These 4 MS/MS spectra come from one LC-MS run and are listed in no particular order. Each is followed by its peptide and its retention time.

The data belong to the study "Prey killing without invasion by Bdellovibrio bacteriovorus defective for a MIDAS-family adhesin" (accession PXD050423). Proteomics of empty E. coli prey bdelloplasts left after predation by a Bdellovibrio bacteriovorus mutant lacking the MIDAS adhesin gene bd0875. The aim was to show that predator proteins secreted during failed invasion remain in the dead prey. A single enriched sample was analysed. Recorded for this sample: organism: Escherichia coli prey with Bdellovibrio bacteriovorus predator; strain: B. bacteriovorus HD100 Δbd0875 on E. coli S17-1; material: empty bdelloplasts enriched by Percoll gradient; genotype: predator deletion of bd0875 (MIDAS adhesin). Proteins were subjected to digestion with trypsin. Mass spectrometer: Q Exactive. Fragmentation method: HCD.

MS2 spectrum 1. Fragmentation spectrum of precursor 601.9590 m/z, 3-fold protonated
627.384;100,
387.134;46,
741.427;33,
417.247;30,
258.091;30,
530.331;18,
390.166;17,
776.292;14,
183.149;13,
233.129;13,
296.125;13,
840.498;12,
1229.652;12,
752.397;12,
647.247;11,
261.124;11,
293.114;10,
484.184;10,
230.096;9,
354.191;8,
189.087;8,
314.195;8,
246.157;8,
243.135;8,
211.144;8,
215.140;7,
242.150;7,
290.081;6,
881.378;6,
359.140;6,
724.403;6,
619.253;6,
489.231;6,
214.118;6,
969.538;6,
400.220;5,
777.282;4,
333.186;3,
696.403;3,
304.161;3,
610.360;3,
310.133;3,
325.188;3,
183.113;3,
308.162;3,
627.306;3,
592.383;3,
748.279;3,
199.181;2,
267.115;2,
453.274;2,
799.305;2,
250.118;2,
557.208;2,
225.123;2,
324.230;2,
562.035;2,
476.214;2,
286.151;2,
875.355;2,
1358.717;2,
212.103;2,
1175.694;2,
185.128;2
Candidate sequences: {"STPC(cam)EPYEVNPILER": "99%"}
Ions assigned: [(304.16, "y2 +ER"), (417.25, "y3 +L"), (530.33, "y4 +I"), (627.38, "y5 +P"), (314.20, "y5++"), (741.43, "y6 +N"), (840.50, "y7 +V"), (969.54, "y8 +E"), (1229.65, "y10 +PY"), (189.09, "b2 +ST"), (286.15, "y2-H2O"), (400.22, "y3-NH3"), (610.36, "y5-NH3"), (724.40, "y6-NH3"), (557.21, "b5-H2O"), (183.15, "int. PI-CO"), (211.14, "int. PI"), (212.10, "int. NP"), (214.12, "int. VN"), (215.14, "int. LE-CO"), (225.12, "int. LE-H2O"), (230.10, "int. PC(cam)-CO"), (233.13, "int. PY-CO"), (243.14, "int. LE"), (258.09, "int. PC(cam)"), (261.12, "int. PY"), (290.08, "int. C(cam)E"), (293.11, "int. YE"), (324.23, "int. PIL"), (325.19, "int. NPI"), (359.14, "int. TPC(cam)"), (387.13, "int. PC(cam)E"), (390.17, "int. EPY"), (453.27, "int. PILE"), (484.18, "int. PC(cam)EP"), (647.25, "int. PC(cam)EPY"), (776.29, "int. PC(cam)EPYE")]
RT (min): 45.0

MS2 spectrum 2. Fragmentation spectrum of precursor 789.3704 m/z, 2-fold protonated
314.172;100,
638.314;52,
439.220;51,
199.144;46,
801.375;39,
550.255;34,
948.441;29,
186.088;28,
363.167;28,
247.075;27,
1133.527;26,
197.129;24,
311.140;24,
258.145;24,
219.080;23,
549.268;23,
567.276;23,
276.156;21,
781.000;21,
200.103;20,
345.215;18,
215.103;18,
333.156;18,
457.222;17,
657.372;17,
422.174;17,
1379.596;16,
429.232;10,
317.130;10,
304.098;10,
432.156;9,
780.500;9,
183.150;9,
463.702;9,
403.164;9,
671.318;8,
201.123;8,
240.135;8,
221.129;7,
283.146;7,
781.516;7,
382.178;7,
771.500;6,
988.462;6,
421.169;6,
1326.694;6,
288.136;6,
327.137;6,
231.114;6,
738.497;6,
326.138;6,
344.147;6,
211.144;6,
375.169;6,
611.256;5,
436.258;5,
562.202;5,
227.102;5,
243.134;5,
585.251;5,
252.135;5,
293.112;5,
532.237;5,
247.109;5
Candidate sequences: {"VVDMGQFYAQYEK": "99%"}
Ions assigned: [(276.16, "y2 +EK"), (439.22, "y3 +Y"), (567.28, "y4 +Q"), (638.31, "y5 +A"), (801.38, "y6 +Y"), (948.44, "y7 +F"), (1133.53, "y9 +GQ"), (1379.60, "y11 +DM"), (199.14, "b2 +VV"), (314.17, "b3 +D"), (258.15, "y2-H2O"), (549.27, "y4-H2O"), (550.26, "y4-NH3"), (186.09, "int. GQ"), (200.10, "int. AQ"), (215.10, "int. VD"), (219.08, "int. DM-CO"), (247.08, "int. DM"), (283.15, "int. FY-CO"), (293.11, "int. YE"), (304.10, "int. DMG"), (311.14, "int. FY"), (317.13, "int. MGQ"), (333.16, "int. GQF"), (363.17, "int. YAQ"), (382.18, "int. FYA"), (403.16, "int. VDMG"), (421.17, "int. QYE"), (432.16, "int. DMGQ")]
RT (min): 51.2

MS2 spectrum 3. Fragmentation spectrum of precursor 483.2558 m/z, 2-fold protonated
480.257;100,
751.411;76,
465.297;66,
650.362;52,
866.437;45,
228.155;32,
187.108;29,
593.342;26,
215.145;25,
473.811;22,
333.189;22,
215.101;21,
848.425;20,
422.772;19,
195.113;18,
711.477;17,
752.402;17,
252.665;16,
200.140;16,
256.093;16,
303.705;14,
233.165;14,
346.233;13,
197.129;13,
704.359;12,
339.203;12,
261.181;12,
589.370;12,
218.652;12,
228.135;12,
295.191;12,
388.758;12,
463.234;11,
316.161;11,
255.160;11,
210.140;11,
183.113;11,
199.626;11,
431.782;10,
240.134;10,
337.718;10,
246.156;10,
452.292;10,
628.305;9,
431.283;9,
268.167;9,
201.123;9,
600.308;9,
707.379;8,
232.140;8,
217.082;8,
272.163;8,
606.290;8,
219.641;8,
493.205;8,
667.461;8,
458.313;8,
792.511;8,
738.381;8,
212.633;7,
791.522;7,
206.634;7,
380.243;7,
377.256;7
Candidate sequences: {"VDTGIFTGR": "99%"}
Ions assigned: [(232.14, "y2 +GR"), (333.19, "y3 +T"), (480.26, "y4 +F"), (593.34, "y5 +I"), (650.36, "y6 +G"), (751.41, "y7 +T"), (866.44, "y8 +D"), (215.10, "b2 +VD"), (316.16, "y3-NH3"), (463.23, "y4-NH3"), (848.43, "y8-H2O"), (187.11, "a2"), (272.16, "int. TGI")]
RT (min): 28.2

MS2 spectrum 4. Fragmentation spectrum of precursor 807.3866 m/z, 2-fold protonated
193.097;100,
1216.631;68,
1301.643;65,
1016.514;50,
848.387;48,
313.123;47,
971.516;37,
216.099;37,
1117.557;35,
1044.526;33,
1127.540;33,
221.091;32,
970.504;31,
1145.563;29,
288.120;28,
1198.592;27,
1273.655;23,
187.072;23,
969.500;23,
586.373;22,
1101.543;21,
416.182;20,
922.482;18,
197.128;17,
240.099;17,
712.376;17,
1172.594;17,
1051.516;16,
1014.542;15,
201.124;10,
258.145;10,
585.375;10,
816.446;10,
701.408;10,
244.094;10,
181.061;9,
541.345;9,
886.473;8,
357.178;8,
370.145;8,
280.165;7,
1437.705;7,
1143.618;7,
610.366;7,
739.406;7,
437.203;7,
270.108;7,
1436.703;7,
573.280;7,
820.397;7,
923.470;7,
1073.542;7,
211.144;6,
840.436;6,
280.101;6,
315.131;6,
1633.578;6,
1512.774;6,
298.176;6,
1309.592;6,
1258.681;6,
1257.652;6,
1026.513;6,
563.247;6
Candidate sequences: {"TGEQFERPVTVGYM": "99%"}
Ions assigned: [(313.12, "y2 +YM"), (370.15, "y3 +G"), (922.48, "y8"), (1051.52, "y9 +E"), (1198.59, "y10 +F"), (288.12, "b3 +TGE"), (416.18, "b4 +Q"), (563.25, "b5 +F"), (848.39, "b7 +ER"), (1044.53, "b9 +PV"), (1145.56, "b10 +T"), (573.28, "b10++"), (1301.64, "b12 +VG"), (1437.71, "y12-H2O"), (270.11, "b3-H2O"), (1026.51, "b9-H2O"), (1127.54, "b10-H2O"), (820.40, "a7"), (1016.51, "a9"), (1273.66, "a12"), (258.15, "int. TVG"), (280.17, "int. PVT-H2O"), (298.18, "int. PVT"), (315.13, "int. GEQ")]
RT (min): 44.7